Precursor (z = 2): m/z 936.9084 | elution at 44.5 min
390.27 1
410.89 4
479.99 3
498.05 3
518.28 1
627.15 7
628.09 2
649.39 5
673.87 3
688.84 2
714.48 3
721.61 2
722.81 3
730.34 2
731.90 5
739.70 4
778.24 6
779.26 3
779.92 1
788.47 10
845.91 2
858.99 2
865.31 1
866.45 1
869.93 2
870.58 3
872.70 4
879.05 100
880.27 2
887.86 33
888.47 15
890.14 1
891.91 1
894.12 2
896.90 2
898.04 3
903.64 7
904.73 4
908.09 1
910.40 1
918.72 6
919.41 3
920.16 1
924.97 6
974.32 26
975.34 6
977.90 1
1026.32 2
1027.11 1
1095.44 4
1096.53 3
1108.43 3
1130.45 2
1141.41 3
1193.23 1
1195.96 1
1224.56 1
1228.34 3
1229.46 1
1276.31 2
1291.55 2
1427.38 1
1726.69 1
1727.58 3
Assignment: (pyro)-QADLSFSS(ph)PVEMKNEK (confidence 0.90) or (pyro)-QADLSFS(ph)SPVEMKNEK (confidence 0.10)
Positional isomers that this scan does not fully resolve.
Formula: C77H122N19O31PS | Theoretical neutral mass: 1871.8012 Da | Precursor error: +0.5 ppm | Explained intensity: 39% | Backbone bonds with an ion: 9 of 15 | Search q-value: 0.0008 | From protein: Heterogeneous nuclear ribonucleoproteins C1/C2 (Hnrnpc, Q9Z204) | Position in protein: 225-240 | Observed mass: 1871.802 Da
Fragment matches (top candidate):
390.27 1 n/a
410.89 4 b4
479.99 3 b5-H2O
498.05 3 b5
518.28 1 n/a
627.15 7 b6-H2O
628.09 2 n/a
649.39 5 y5
673.87 3 n/a
688.84 2 n/a
714.48 3 n/a
721.61 2 n/a
722.81 3 y12-H2O++
730.34 2 n/a
731.90 5 y12++
739.70 4 n/a
778.24 6 y6
779.26 3 y6 iso1
779.92 1 n/a
788.47 10 y13++
845.91 2 y14++
858.99 2 n/a
865.31 1 n/a
866.45 1 n/a
869.93 2 n/a
870.58 3 n/a
872.70 4 n/a
879.05 100 n/a
880.27 2 n/a
887.86 33 precursor-H3PO4++
888.47 15 n/a
890.14 1 n/a
891.91 1 n/a
894.12 2 n/a
896.90 2 n/a
898.04 3 b9-H3PO4
903.64 7 n/a
904.73 4 n/a
908.09 1 n/a
910.40 1 n/a
918.72 6 n/a
919.41 3 n/a
920.16 1 n/a
924.97 6 n/a
974.32 26 y8
975.34 6 y8 iso1
977.90 1 n/a
1026.32 2 n/a
1027.11 1 n/a
1095.44 4 b10
1096.53 3 b10 iso1
1108.43 3 n/a
1130.45 2 y10-H3PO4
1141.41 3 y9
1193.23 1 n/a
1195.96 1 n/a
1224.56 1 n/a
1228.34 3 y10
1229.46 1 y10 iso1
1276.31 2 n/a
1291.55 2 n/a
1427.38 1 n/a
1726.69 1 n/a
1727.58 3 n/a

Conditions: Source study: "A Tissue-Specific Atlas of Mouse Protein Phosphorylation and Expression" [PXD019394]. Material from Mus musculus was analysed. Proteins were proteolysed with trypsin. Mass spectrometer: LTQ Orbitrap. Fragmentation method: CID. Fragment tolerance: 0.5 m/z.